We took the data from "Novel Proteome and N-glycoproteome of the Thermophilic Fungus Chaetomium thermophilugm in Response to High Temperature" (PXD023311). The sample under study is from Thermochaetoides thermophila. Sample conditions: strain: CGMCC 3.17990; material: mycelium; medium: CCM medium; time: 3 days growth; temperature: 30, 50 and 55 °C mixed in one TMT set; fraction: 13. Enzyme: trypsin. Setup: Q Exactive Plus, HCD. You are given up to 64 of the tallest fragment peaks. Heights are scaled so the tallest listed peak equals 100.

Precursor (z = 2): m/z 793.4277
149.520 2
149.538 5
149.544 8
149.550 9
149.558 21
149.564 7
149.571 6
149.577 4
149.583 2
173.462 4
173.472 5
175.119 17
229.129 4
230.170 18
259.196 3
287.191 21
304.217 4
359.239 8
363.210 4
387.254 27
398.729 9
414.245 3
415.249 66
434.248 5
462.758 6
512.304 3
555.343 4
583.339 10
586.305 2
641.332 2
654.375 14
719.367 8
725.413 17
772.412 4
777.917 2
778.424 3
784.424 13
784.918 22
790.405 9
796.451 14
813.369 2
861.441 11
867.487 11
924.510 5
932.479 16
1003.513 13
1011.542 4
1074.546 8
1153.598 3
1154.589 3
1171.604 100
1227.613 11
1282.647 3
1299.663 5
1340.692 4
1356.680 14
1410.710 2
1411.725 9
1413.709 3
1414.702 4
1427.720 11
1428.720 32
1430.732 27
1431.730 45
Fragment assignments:
175.12  y1+ +R
359.24  y3+ +LA
719.37  y7+
790.41  y8+ +A
861.44  y9+ +A
932.48  y10+ +A
1003.51  y11+ +A
1074.55  y12+ +A
1171.60  y13+ +P
586.31  y13++
1299.66  y14+ +Q
287.19  b1+ +[TMT6plex]-G
415.25  b2+ +Q
512.30  b3+ +P
583.34  b4+ +A
654.38  b5+ +A
725.41  b6+ +A
796.45  b7+ +A
867.49  b8+ +A
924.51  b9+ +G
1011.54  b10+ +S
1227.61  b12+ +SE
1340.69  b13+ +L
1411.73  b14+ +A
229.13  y2-NH3+
1153.60  y13-H2O+
1282.65  y14-NH3+
641.33  y14-H2O++
259.20  a1+
387.25  a2+
555.34  a4+
784.42  p-H2O++
784.92  p-NH3++
230.17  whole tag
Putative peptide: [TMT6plex]-GQPAAAAAGSSELAR (confidence 99%)
PTMs: a TMT 6/10/11-plex tag on the N-terminus; Calculated mass: 1584.8423 Da; Error: -0.9 ppm; Share of listed intensity explained: 65%; Protein's organism: Chaetomium thermophilum; Precursor neutral mass: 1584.841 Da; Order not shown by the fragments: S11-E12